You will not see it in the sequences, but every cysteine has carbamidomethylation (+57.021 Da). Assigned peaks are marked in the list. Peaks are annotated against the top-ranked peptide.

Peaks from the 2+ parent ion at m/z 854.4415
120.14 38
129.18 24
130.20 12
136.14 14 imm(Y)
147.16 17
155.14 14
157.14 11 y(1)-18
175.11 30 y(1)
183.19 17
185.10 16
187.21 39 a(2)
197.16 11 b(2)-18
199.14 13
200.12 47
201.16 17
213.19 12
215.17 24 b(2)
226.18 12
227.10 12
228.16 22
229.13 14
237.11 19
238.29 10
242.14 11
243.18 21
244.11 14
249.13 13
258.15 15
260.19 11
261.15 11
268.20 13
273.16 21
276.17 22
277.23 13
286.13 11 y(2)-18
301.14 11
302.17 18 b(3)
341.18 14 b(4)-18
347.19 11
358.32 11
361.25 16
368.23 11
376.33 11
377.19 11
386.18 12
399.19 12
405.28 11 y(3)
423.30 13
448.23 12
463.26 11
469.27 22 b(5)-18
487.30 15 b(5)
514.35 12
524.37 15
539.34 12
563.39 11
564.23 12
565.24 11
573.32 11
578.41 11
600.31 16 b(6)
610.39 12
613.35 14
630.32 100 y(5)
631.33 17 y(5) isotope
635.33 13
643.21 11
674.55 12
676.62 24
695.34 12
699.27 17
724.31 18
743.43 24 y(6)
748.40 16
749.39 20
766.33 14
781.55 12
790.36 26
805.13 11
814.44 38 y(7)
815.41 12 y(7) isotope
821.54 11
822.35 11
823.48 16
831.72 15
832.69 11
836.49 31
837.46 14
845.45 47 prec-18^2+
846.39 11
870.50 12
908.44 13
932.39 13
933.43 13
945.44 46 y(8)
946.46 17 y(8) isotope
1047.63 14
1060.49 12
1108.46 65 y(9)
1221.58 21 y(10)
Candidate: TLSGQIYMAIPQTER
Probability: 0.99
PTMs: none | Calculated mass: 1706.8662 Da | Intensity explained: 35% | Cleavages seen: 10 of 14 | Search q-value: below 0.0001 | Source protein: Putative virion structural protein 25 (SPN3US_0258, G5DF01) | Species: Salmonella phage | Neutral mass: 1706.868 Da | Order not fixed by the main ion series: T1-L2, G4-Q5, P11-Q12, T13-E14

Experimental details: The sample under study is from Salmonella phage SPN3US. Experimental condition: material: cells; medium: M9CA medium with glucose. Proteolytic enzyme: trypsin. MS/MS acquired on Orbitrap Fusion Lumos. The fragment scans are low resolution (about ±0.5 m/z).